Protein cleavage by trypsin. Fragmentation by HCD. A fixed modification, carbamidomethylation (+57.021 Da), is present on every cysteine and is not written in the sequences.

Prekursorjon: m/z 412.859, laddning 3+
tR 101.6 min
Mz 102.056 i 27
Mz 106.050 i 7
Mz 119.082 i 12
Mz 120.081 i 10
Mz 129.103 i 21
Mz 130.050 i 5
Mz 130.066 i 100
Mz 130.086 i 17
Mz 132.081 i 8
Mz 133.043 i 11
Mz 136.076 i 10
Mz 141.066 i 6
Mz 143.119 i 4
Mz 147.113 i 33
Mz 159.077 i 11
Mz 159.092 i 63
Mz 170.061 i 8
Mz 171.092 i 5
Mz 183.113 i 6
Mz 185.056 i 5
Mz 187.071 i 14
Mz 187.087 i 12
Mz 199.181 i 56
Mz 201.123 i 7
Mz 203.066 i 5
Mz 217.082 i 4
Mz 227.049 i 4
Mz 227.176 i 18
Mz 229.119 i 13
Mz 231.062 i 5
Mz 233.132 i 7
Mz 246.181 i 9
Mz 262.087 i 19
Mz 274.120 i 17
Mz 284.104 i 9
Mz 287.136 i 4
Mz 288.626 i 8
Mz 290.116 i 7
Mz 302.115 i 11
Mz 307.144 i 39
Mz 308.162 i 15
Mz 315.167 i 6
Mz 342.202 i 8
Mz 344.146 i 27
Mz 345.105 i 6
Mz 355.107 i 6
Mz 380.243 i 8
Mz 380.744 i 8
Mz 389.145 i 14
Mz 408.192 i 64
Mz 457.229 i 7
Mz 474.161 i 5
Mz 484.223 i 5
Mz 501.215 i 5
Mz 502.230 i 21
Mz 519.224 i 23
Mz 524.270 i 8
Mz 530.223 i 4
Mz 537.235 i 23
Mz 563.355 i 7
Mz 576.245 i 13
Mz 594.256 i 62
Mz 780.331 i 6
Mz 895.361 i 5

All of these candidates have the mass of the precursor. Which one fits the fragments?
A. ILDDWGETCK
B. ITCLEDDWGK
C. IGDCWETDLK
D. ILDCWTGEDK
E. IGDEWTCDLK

Best fit: A

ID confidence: 0.99
Fragment annotation: y3 (408.192), immonium W (159.092), y5 (594.256), a2 (199.181), y2 (307.144), y1 (147.113), int(LDD) (344.146), immonium E (102.056), y4-H2O (519.224), y4 (537.235), y1-H2O (129.103), int(TC) (262.087), b2 (227.176), int(DW-CO) (274.120), y1-NH3 (130.086), int(GE) (187.071), int(LD) (229.119), y5-H2O (576.245), immonium C(cam) (133.043), int(GE-CO) (159.077), int(DW) (302.115), b3 (342.202), y5-H2O++ (288.626), int(LD-CO) (201.123), b4 (457.229), y2-NH3 (290.116), y6 (780.331), int(DDWG) (474.161), int(DD) (231.062), y7 (895.361), int(DD-CO) (203.066), int(LDDW) (530.223)